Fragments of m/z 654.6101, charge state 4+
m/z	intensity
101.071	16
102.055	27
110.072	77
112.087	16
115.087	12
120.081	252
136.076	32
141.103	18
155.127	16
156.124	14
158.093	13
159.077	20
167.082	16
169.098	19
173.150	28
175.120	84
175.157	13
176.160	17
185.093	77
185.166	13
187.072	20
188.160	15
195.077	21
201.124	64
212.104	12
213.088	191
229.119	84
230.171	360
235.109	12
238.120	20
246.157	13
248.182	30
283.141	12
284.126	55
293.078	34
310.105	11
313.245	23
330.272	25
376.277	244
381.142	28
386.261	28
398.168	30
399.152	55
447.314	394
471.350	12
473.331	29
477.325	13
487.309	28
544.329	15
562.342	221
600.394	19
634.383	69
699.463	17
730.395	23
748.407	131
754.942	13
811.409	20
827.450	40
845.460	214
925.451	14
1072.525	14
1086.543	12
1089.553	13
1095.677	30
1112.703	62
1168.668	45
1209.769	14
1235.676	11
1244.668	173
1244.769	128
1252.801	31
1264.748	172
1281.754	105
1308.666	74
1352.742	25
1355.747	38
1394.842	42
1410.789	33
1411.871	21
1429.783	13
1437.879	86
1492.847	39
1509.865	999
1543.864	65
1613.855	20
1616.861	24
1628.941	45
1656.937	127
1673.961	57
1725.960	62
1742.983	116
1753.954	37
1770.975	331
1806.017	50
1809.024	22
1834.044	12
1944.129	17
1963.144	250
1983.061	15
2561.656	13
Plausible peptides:
* VELK[TMT6plex]GTVRPANDFNPDADAK[TMT6plex] (confidence 99%)
Calculated mass: 2614.4121 Da | Precursor mass error: -0.3 ppm | Intensity explained: 65% | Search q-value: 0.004 | Protein match: Annexin A6 (ANXA6, P08133) | Position in protein: 351-370 | Organism: Homo sapiens | Neutral mass: 2614.411 Da | Order taken from the database: V1-E2, L3-K4, G5-R8, P9-N11
Annotated peaks: 1509.865 = b12 | 447.314 = y2 | 230.171 = intact tag | 1770.975 = b14 | 120.081 = imm F | 376.277 = y1 | 562.342 = y3 | 845.460 = y6 | 213.088 = PD internal | 748.407 = y5 | 1656.937 = b13 | 1742.983 = a14 | 229.119 = b2 | 185.093 = PD-CO internal | 201.124 = a2 | 1112.703 = b8 | 284.126 = PDA internal | 399.152 = PDAD internal | 1628.941 = a13 | 1394.842 = b11 | 827.450 = y6-H2O | 1492.847 = b12-NH3 | 1753.954 = b14-NH3 | 1095.677 = b8-NH3 | 398.168 = PAND internal | 102.055 = imm E | 730.395 = y5-H2O | 159.077 = GT internal | 187.072 = DA internal | 169.098 = PA internal | 600.394 = ELK[TMT6plex] internal | 141.103 = PA-CO internal | 699.463 = b4 | 112.087 = imm R-NH3 | 544.329 = y3-H2O | 1983.061 = b16 | 1089.553 = y8-NH3 | 471.350 = LK[TMT6plex] internal | 212.104 = NP internal | 283.141 = PAN internal

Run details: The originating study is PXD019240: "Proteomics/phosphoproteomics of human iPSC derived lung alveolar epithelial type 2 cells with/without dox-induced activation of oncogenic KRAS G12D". Taxonomy: Homo sapiens. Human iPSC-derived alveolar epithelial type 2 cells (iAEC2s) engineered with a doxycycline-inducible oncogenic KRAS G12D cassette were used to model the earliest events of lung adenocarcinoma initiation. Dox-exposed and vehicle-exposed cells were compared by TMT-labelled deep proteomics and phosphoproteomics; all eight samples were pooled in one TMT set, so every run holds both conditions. Experimental condition: strain: iPSC line with NKX2-1 GFP and SFTPC tdTomato reporters; material: iPSC-derived alveolar epithelial type 2 cells; genotype: doxycycline-inducible KRAS G12D in AAVS1; extract: whole proteome; tmt mix: doxycycline vs vehicle. The digest was prepared with trypsin. Instrument | Q Exactive HF-X. The peak lists were processed by MaxQuant, which moves fragments of known charge to their 1+ m/z.